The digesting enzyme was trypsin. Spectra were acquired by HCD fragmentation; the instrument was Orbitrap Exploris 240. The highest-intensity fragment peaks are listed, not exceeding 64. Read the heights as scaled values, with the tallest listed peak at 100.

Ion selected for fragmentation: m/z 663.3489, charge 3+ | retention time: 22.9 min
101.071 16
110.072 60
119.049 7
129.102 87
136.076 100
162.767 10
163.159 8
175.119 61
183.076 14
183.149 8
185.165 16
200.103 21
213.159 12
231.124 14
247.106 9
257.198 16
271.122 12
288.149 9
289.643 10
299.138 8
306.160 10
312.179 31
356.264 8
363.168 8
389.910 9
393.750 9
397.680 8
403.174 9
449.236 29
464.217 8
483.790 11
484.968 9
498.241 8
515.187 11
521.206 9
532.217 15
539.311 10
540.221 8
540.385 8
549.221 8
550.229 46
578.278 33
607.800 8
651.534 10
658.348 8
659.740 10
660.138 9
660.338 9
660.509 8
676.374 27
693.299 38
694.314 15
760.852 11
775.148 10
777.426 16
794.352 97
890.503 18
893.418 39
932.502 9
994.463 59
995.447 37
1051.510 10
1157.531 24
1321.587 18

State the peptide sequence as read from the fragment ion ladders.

The precursor appears at m/z 663.3489 with charge 3+; its neutral mass is 1987.025 Da.

y ladder, read from the C-terminal end, beginning with water plus a proton (19.018):
y1 175.119: +156.101 = R
y2 312.179: +137.060 = H
y3 449.236: +137.057 = H
y4 578.278: +129.042 = E
y5 693.299: +115.021 = D
y6 794.352: +101.053 = T
y7 893.418: +99.066 = V
y8 994.463: +101.045 = T
y9 1157.531: +163.068 = Y
What is left from the last y ion to MH+: 830.50 = residues not identified by this step

b ladder, starting at 1.007 for a proton, read from the N-terminus:
b2 257.198: +256.191 = tentatively K + K
b3 356.264: +99.066 = V
b5 540.385: +184.121 = perhaps A + L/I (order unknown)

Joining the ladders at b 540.385 and y 1157.531: 291.12 = perhaps Q + Y (order unknown)

Putting the steps together: <256.191>V<184.121><291.12>YTVTDEHHR. This is not a full sequence.

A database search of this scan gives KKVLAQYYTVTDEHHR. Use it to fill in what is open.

256.191: KK, 256.190 by calculation
184.121: LA, 184.121 by calculation
291.12: QY, 291.122 by calculation
Calculated mass 1987.028 Da; observed 1987.025 Da.

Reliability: near certain, 99%
Fragment ions: 101.071: immonium Q, 110.072: immonium H, 129.102: b2^2, 136.076: immonium Y, 175.119: y1, 185.165: int. VL-28, 200.103: int. AQ, 213.159: int. VL, 257.198: b2, 289.643: y4^2, 312.179: y2, 356.264: b3, 363.168: int. AQY, 397.680: y6^2, 449.236: y3, 539.311: b9-18^2, 540.385: b5, 578.278: y4, 693.299: y5, 794.352: y6, 893.418: y7, 994.463: y8, 1157.531: y9